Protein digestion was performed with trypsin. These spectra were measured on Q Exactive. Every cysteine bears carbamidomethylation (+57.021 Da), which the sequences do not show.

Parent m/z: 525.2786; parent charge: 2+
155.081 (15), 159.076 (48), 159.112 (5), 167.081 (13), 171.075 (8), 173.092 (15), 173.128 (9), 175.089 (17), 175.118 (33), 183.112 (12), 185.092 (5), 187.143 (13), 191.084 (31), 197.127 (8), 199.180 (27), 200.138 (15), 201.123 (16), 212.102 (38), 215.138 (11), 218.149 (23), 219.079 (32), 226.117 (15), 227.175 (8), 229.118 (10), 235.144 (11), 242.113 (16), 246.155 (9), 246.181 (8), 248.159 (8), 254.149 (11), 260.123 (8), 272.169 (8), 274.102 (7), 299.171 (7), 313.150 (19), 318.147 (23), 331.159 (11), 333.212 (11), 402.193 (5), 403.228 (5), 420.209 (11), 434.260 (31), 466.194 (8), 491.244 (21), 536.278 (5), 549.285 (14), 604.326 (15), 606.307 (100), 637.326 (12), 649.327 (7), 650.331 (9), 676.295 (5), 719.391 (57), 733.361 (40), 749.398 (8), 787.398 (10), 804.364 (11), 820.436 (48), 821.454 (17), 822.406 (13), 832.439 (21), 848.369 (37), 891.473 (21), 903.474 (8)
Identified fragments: y2 +VK (246.181), y3 +S (333.212), y4 +T (434.260), y5 +D (549.285), y6 +G (606.307), y7 +L (719.391), y8 +T (820.436), y9 +A (891.473), b2 +AS (159.076), b4 +AT (331.159), b9 (804.364), b3-18 (212.102), b4-18 (313.150), internal-SAT-18 (242.113), internal-SAT (260.123), internal-GDT (274.102)
Assignment: ASATLGDTSVK (high)
Molecular formula: C43H76N12O18 | Theoretical neutral mass: 1048.5401 Da | Cleavage: one end was not made by the enzyme